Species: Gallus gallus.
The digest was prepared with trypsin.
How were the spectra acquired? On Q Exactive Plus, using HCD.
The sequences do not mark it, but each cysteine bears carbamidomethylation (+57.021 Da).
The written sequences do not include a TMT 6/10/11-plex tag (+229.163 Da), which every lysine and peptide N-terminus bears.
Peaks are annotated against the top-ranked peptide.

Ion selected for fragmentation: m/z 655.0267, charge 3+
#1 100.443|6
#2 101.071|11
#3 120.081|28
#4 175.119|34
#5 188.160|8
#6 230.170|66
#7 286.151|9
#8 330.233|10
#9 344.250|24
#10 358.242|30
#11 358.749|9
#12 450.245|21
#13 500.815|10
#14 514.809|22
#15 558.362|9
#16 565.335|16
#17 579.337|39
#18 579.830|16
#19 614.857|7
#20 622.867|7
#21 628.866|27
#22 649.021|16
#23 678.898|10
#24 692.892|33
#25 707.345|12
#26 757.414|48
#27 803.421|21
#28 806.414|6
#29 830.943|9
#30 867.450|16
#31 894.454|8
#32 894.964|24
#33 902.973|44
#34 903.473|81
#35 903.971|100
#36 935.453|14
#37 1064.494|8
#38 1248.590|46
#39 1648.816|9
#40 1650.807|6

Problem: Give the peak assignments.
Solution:
101.071  immonium Q
120.081  immonium F
175.119  y(1)
230.170  whole tag
286.151  y(2)-NH3
330.233  a(1)
358.242  b(2)++
450.245  y(3)
514.809  b(5)++
579.337  b(6)++
628.866  b(7)++
649.021  p-H2O+++
692.892  b(8)++
707.345  y(5)
757.414  b(9)++
803.421  y(11)++
806.414  y(6)
830.943  b(10)++
894.964  b(11)++
935.453  y(7)
1064.494  y(8)
1248.590  y(10)

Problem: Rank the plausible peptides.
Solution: QKPSEEVQEFQR
Estimated confidence: 0.99

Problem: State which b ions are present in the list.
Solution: b2, b5, b6, b7, b8, b9, b10 and b11.

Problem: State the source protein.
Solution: Phosphatidylinositol 4,5-bisphosphate 3-kinase catalytic subunit gamma isoform (PIK3CG, A0A8V0XVL2), residues 161 to 172.

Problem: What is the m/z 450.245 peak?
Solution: At m/z 450.245 the ion is y(3), which denotes the last 3 residues (FQR), charge 1+.

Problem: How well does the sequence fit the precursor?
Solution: Calculated m/z: 655.0265; error: +0.3 ppm.